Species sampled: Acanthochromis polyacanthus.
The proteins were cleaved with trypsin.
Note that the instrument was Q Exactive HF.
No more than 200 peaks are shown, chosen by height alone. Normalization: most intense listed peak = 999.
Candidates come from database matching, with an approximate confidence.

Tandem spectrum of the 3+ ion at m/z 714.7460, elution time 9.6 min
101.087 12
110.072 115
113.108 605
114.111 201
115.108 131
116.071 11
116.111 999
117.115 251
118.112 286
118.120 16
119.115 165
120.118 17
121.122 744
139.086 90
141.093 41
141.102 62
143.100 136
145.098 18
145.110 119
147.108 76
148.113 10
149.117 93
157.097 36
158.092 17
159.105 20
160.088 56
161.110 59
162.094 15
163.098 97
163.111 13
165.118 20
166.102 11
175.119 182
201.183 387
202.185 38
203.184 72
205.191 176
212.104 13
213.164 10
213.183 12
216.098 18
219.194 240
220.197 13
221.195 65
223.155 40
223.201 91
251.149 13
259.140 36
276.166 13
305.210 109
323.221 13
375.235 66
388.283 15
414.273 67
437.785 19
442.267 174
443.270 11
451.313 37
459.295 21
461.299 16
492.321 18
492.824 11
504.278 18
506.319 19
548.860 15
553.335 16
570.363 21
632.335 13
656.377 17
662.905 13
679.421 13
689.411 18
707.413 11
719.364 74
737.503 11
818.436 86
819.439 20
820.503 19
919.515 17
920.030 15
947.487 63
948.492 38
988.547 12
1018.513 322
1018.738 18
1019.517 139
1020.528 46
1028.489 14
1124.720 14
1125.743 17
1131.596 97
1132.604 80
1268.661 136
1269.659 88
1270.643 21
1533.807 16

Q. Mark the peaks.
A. Imm-H 110.072, tag reporter 113.108, tag reporter 114.111, tag reporter 115.108, tag reporter 116.111, tag reporter 117.115, tag reporter 118.112, tag reporter 118.120, tag reporter 119.115, tag reporter 120.118, tag reporter 121.122, y1-NH3 158.092, y1 175.119, y2-NH3 259.140, y2 276.166, intact tag 305.210, y3 375.235, a1 414.273, b2++ 437.785, b1 442.267, b1 iso1 443.270, y4 504.278, b3++ 506.319, y5 632.335, b6++ 662.905, y6 719.364, y7 818.436, y7 iso1 819.439, y8 947.487, y8 iso1 948.492, y9 1018.513, y9 iso1 1019.517, y9 iso2 1020.528, b4 1124.720, y10 1131.596, y10 iso1 1132.604, y11 1268.661, y11 iso1 1269.659

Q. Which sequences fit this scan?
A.
1. (+304.21)-HK(+304.21)HIAEVSQEVTR, confident, 99%

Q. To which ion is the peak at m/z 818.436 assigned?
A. The annotation at m/z 818.436 is y7, which stands for the last 7 residues (VSQEVTR), charge 1+.

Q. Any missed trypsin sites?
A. Cleavage was missed after K2, for a total of 1.

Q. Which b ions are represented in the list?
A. b1, b2, b3, b4 and b6.

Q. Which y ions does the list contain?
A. y1, y2, y3, y4, y5, y6, y7, y8, y9, y10 and y11.